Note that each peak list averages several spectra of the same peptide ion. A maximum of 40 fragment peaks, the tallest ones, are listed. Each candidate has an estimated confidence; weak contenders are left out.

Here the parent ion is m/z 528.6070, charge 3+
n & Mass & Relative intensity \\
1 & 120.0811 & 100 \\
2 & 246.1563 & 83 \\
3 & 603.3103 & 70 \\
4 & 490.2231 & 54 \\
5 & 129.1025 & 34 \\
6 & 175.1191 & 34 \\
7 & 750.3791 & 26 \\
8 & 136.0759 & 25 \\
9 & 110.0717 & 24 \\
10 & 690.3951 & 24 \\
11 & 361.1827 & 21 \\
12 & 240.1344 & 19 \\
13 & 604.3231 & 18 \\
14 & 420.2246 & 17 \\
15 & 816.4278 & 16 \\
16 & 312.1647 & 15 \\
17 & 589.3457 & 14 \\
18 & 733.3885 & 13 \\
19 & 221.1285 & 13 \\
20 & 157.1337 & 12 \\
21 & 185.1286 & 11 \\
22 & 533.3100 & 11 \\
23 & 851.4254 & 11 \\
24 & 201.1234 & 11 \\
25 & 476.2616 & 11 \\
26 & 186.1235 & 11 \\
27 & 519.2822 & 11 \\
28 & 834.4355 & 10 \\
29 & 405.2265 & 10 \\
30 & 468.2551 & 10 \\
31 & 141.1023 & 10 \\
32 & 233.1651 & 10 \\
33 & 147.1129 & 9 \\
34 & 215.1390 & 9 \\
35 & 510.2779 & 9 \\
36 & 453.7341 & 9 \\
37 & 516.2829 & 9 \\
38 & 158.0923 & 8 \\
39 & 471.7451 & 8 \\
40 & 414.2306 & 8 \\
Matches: {"(cam)-AKYIAETFLEDAR": "85%", "AK(cam)YIAETFLEDAR": "10%"}
Positional isomers that this scan does not fully resolve.
Assignments under the best match: b2-H2O^2 120.0811, imm Y 136.0759, int IA-CO 157.1337, y1-NH3 158.0923, y1 175.1191, int IA 185.1286, b2-NH3 240.1344, y2 246.1563, y3 361.1827, b3 420.2246, y4 490.2231, b4-NH3 516.2829, b4 533.3100, y5 603.3103, y5 13C 604.3231, b6 733.3885, y6 750.3791, b7-H2O 816.4278, b7 834.4355, y7 851.4254

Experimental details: Sample origin: Escherichia coli. Fragmentation used: HCD.